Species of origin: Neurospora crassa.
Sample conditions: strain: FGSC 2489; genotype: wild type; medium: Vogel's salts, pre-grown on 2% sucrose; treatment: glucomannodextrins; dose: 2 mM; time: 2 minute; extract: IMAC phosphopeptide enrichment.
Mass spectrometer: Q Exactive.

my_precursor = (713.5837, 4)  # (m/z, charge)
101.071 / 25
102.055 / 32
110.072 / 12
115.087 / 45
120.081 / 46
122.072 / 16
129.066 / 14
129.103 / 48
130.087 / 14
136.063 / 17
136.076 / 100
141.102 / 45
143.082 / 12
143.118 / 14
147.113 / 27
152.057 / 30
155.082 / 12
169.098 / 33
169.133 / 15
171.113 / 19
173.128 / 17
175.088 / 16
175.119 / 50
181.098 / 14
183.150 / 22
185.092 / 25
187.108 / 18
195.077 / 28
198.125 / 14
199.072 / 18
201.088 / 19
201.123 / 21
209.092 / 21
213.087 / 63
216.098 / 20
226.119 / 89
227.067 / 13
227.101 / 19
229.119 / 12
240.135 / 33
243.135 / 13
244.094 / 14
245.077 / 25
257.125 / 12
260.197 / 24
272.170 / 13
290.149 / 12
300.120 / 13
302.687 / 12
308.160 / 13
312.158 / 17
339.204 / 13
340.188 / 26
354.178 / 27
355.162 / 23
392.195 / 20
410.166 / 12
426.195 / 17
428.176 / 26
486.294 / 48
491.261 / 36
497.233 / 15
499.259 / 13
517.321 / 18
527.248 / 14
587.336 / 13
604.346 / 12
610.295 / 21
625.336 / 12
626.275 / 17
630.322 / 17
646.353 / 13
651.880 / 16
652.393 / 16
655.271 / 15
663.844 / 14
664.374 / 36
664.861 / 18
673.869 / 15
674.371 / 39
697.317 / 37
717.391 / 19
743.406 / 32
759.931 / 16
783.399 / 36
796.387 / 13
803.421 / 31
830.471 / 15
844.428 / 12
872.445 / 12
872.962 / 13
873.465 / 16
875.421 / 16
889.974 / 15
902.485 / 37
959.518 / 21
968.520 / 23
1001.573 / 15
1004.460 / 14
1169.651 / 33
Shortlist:
#1 S[Phospho]VADAAEAVETVAEPDSQVVESTPELK (95%)
Modified residues: phosphorylation on S1 | Chemical formula: C117H192N29O51P | Mass error: -0.1 ppm | Matched intensity: 23% | Observed mass: 2850.306 Da
Peak labels: [(147.113, "y1"), (260.197, "y2"), (486.294, "y4"), (587.336, "y5"), (674.371, "y6"), (803.421, "y7"), (902.485, "y8"), (129.103, "y1-H2O"), (130.087, "y1-NH3"), (169.098, "b2-H3PO4"), (240.135, "b3-H3PO4"), (355.162, "b4-H3PO4"), (426.195, "b5-H3PO4"), (497.233, "b6-H3PO4"), (626.275, "b7-H3PO4"), (697.317, "b8-H3PO4"), (796.387, "b9-H3PO4"), (101.071, "imm(Q)"), (102.055, "imm(E)")]